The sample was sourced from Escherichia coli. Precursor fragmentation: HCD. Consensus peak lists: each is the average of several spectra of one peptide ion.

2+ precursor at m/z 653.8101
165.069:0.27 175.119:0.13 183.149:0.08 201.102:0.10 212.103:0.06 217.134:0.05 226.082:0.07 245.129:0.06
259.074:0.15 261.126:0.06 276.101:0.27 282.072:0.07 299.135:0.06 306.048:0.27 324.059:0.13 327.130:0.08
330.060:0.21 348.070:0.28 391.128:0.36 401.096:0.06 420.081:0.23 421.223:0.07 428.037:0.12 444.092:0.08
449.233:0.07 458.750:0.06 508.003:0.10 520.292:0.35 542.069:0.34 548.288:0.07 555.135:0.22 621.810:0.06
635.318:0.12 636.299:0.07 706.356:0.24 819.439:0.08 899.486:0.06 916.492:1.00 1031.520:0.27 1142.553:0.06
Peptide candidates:
#1 M[+15.9949]QDPIADMLTR 99%
Mods: oxidation on M1 | Molecular formula: C53H91N15O19S2 | Cleavages seen: 7 of 10 | Protein match: Small ribosomal subunit protein uS8 (rpsH, P0A7W7) | Position in protein: 3-13
Marked peaks:
916.492  y8
391.128  b3
520.292  y4
276.101  b2
1031.520  y9
706.356  y6
259.074  b2-NH3
175.119  y1
635.318  y5
327.130  b3-CH4SO
819.439  y7
245.129  internal-ML
1142.553  y10-NH3
212.103  b2-CH4SO
458.750  y8²⁺
621.810  p-CH4SO²⁺
217.134  internal-ML-CO